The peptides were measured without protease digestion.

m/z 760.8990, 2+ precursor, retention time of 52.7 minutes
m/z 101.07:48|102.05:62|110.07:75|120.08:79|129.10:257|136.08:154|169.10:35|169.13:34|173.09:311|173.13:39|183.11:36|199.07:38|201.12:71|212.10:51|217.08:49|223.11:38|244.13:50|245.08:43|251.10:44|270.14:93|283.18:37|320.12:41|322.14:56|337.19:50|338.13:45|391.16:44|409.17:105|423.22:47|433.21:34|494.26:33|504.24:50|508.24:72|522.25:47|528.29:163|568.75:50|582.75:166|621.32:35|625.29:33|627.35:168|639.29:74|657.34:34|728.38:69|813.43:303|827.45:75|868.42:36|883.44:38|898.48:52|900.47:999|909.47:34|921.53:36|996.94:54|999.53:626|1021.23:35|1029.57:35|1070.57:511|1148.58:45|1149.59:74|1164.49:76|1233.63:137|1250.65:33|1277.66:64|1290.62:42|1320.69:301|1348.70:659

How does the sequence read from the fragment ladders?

The precursor ion (m/z 760.8990, charge 2+) has a neutral mass of 1519.783 Da.

Here is the y series, read from the C-terminus and starting from water plus a proton (19.018):
y2 173.09: +154.07 = a gap (could be G + P, in either order)
y3 244.13: +71.04 = A
y5 528.29: +284.16 = a gap (could be Q + R, in either order)
y6 627.35: +99.06 = V
y7 813.43: +186.08 = W
y8 900.47: +87.04 = S
y9 999.53: +99.06 = V
y10 1070.57: +71.04 = A
y11 1233.63: +163.06 = Y
Between the last y ion and the whole peptide (MH+): 287.16 = a gap (could be M + R, in either order)

b ions read from the N-terminal end; the starting point is a proton (1.007):
b2 201.12: +200.11 = a gap (could be L/I + S, or T + V, in either order)
b? 522.25: +321.13 = an unassigned stretch
b? 621.32: +99.07 = V
b? 1149.59: +528.27 = an unassigned stretch
b? 1277.66: +128.07 = Q
b? 1348.70: +71.04 = A
The last b ion falls 154.08 short of MH+ minus water, which corresponds to a gap (could be G + P, in either order)

b 201.12 plus y 1233.63 differs from the neutral mass plus two protons by 87.05 = S
b 1149.59 plus y 528.29 differs from the neutral mass plus two protons by 156.08 = R

That gives (200.11 Da)SYAVSWVRQA(154.07 Da); these steps do not settle the rest.

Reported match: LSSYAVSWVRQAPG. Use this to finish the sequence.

LS weighs 200.116, for the gap of 200.11.
PG weighs 154.074, for the gap of 154.07.
Peptide mass: 1519.778 Da (calculated).

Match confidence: 0.99
Fragment matches: y2 173.09 | y3 244.13 | y5 528.29 | y6 627.35 | y7 813.43 | y8 900.47 | y9 999.53 | y10 1070.57 | y11 1233.63 | b2 201.12 | b5 522.25 | b6 621.32 | b10 1149.59 | b11 1277.66 | b12 1348.70 | y8-NH3 883.44 | b2-H2O 183.11 | b3-H2O 270.14 | b4-H2O 433.21 | b5-H2O 504.24 | a2 173.13 | a5 494.26 | AP internal 169.10 | SY-CO internal 223.11 | SY internal 251.10 | SSY-H2O internal 320.12 | SYA internal 322.14 | SSY internal 338.13 | SSYA internal 409.17 | Imm-Q 101.07 | Imm-Y 136.08